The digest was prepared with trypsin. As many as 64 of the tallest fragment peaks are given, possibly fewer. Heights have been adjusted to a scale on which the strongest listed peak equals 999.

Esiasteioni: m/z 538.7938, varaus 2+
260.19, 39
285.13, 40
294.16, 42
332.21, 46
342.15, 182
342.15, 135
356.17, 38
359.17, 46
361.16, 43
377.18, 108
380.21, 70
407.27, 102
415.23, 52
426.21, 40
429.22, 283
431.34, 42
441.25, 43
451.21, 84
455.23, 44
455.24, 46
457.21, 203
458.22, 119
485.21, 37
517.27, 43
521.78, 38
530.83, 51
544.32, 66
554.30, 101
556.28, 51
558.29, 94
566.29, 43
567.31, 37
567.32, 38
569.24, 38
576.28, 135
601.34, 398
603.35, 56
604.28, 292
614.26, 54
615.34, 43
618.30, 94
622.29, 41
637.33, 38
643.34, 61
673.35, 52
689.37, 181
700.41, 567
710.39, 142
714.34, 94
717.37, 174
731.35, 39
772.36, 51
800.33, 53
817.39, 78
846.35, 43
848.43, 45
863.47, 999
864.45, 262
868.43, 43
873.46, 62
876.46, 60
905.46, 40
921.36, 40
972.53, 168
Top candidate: NVYVGHFIK (very strong)
Mods: none
Chemical formula: C52H77N13O12
Calculated mass: 1075.5815 Da
Explained intensity: 37%
Bonds covered: 6 of 8
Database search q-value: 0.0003
Neutral mass: 1075.573 Da
Fragment matches:
- int. GHF, 342.15
- b3-H2O, 359.17
- b3, 377.18
- y3, 407.27
- int. GHFI, 455.24
- y4, 544.32
- y5, 601.34
- y6, 700.41
- b7, 817.39
- y7, 863.47